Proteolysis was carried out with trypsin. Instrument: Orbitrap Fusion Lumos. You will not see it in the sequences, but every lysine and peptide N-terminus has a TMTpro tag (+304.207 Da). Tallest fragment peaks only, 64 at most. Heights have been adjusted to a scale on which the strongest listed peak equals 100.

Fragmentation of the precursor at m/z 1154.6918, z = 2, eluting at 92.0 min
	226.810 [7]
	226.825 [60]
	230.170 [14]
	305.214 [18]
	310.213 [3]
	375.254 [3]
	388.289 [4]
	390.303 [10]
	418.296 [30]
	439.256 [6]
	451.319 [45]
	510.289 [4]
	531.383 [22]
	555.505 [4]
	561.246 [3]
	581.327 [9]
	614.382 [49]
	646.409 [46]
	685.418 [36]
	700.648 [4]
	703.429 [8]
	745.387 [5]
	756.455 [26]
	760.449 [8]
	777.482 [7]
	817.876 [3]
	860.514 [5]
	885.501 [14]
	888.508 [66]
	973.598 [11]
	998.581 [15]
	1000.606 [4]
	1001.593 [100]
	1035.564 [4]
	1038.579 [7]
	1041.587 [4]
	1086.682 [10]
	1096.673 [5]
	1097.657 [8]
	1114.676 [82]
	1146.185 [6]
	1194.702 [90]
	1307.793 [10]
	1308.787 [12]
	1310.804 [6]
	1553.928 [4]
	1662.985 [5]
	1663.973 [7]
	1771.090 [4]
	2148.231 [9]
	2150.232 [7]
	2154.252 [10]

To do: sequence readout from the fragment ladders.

Precursor at m/z 1154.6918 and 2+, hence neutral mass 2307.369 Da.

y ions, from the C-terminus, starting at water plus a proton (19.018):
y1 451.319: +432.301 = K(+304.21)
y2 614.382: +163.063 = Y
y3 685.418: +71.036 = A
y4 756.455: +71.037 = A
y5 885.501: +129.046 = E
y6 998.581: +113.080 = L/I
y7 1097.657: +99.076 = V
y8 1194.702: +97.045 = P
y9 1307.793: +113.091 = L/I
y 1662.985: +355.192 = an unassigned stretch
How far from the last y ion to MH+? 645.39 = an unassigned stretch

From a start of one proton (1.007), the b ions read from the N-terminal end:
b1 418.296: +417.289 = L/I with the terminal +304.21
b2 531.383: +113.087 = L/I
b3 646.409: +115.026 = D
b4 703.429: +57.020 = G
b5 760.449: +57.020 = G
b6 888.508: +128.059 = Q
b7 1001.593: +113.085 = L/I
b8 1114.676: +113.083 = L/I
b10 1310.804: +196.128 = perhaps P + V (order unknown)

The matched peptide reads LLDGGQLIPVLEAAYK and has a calculated mass of 2307.370 Da. Telling L from I takes more than these masses.

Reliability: 99%
Identified fragments:
- b(7), 1001.593
- y(8), 1194.702
- b(8), 1114.676
- b(6), 888.508
- y(2), 614.382
- b(3), 646.409
- y(1), 451.319
- y(3), 685.418
- b(1), 418.296
- y(4), 756.455
- b(2), 531.383
- intact tag, 305.214
- y(6), 998.581
- y(5), 885.501
- y(9) isotope, 1308.787
- a(7), 973.598
- a(1), 390.303
- y(9), 1307.793
- a(8), 1086.682
- internal-PVLEAA, 581.327
- y(7), 1097.657
- b(5), 760.449
- b(4), 703.429
- b(10), 1310.804
- internal-PVLE, 439.256
- precursor-17^2, 1146.185
- y(13), 1662.985
- a(6), 860.514
- b(8)-18, 1096.673
- internal-PVLEA, 510.289
- internal-IPV, 310.213